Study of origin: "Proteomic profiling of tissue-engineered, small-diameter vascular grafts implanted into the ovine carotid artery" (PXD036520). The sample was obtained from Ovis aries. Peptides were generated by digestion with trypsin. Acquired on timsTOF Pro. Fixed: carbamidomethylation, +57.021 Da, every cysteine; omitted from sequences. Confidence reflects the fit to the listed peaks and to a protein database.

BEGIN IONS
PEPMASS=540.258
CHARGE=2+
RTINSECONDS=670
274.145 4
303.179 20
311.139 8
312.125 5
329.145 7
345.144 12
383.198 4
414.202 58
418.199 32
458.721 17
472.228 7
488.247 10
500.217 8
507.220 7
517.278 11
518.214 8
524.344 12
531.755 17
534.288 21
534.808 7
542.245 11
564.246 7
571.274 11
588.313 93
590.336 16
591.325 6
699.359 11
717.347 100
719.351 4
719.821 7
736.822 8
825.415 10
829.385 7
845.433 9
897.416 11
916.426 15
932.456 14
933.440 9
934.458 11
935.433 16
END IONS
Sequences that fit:
#1 FSQEAVDAGR, probability 99%
Formula: C45H70N14O17
Bonds covered: 6 of 9
Neutral mass: 1078.501 Da
Order not fixed by the main ion series: S2-Q3, A8-R10
Ions assigned: y7 = 717.35, y6 = 588.31, y8-H2O 2+ = 414.20, y4 = 418.20, y3 = 303.18, p-NH3 2+ = 531.76, y9 = 932.46, internal SQE = 345.14, y5 = 517.28, y7-H2O = 699.36, y6-NH3 = 571.27, internal QEA-H2O = 311.14, internal QEA = 329.15